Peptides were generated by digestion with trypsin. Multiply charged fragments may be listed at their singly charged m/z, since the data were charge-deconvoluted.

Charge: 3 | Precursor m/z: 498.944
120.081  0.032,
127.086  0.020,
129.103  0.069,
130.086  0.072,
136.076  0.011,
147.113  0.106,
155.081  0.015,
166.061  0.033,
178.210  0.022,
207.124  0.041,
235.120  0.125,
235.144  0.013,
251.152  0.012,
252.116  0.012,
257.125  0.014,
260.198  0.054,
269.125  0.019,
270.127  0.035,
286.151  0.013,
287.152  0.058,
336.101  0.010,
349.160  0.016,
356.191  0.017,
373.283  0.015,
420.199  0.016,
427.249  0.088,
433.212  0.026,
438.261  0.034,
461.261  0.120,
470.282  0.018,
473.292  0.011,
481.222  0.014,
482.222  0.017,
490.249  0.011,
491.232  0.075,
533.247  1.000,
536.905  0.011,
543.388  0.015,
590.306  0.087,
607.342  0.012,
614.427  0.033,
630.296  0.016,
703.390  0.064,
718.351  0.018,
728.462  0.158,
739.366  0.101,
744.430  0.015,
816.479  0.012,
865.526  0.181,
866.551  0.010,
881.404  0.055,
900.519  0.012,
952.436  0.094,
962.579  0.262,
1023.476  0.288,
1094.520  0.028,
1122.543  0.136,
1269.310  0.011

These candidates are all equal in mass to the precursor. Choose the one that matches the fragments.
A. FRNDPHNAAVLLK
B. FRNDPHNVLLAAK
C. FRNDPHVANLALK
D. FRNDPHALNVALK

FRNDPHNAAVLLK, labeled A.

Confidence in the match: confident
Explained peaks: y1 at 147.11; y2 at 260.20; y3 at 373.28; y5 at 543.39; y6 at 614.43; y7 at 728.46; y8 at 865.53; y9 at 962.58; b4 at 533.25; b5 at 630.30; b7 at 881.40; b8 at 952.44; b9 at 1023.48; b10 at 1122.54; y1-H2O at 129.10; y1-NH3 at 130.09; b2-NH3 at 287.15; internal-PH-CO at 207.12; internal-PH at 235.12; internal-NAA at 257.13; internal-PHN at 349.16; internal-NAAV at 356.19; internal-PHNA at 420.20; internal-PHNAAV at 590.31; F immonium at 120.08